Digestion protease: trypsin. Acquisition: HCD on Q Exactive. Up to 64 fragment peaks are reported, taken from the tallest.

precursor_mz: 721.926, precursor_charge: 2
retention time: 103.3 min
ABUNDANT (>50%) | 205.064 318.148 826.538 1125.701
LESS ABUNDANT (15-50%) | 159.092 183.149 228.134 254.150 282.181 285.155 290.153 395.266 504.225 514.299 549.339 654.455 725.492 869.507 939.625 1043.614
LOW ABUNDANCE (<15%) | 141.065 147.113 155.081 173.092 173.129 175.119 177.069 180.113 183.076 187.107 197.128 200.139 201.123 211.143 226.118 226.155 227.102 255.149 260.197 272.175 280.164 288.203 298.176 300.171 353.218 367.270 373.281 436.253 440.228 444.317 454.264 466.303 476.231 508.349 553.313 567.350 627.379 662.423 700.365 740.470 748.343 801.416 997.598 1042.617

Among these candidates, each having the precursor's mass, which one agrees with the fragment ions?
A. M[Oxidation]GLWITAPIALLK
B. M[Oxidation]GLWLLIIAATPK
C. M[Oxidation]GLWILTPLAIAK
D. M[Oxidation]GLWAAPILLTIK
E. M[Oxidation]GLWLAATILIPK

The answer is A, M[Oxidation]GLWITAPIALLK. b and y ions with a match: 12 for A, 7 for B, 7 for C, 7 for D and 7 for E.

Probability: 0.99
Fragment matches: 147.113 -> y1; 260.197 -> y2; 373.281 -> y3; 444.317 -> y4; 654.455 -> y6; 725.492 -> y7; 826.538 -> y8; 939.625 -> y9; 1125.701 -> y10; 205.064 -> b2; 318.148 -> b3; 504.225 -> b4; 141.065 -> b2-CH4SO; 254.150 -> b3-CH4SO; 440.228 -> b4-CH4SO; 553.313 -> b5-CH4SO; 177.069 -> a2; 290.153 -> a3; 476.231 -> a4; 155.081 -> internal-TA-H2O; 173.092 -> internal-TA; 183.149 -> internal-PI-CO; 211.143 -> internal-PI; 272.175 -> internal-LW-CO; 282.181 -> internal-API; 300.171 -> internal-LW; 353.218 -> internal-APIA; 395.266 -> internal-PIAL; 508.349 -> internal-PIALL; 514.299 -> internal-LWIT; 159.092 -> immonium W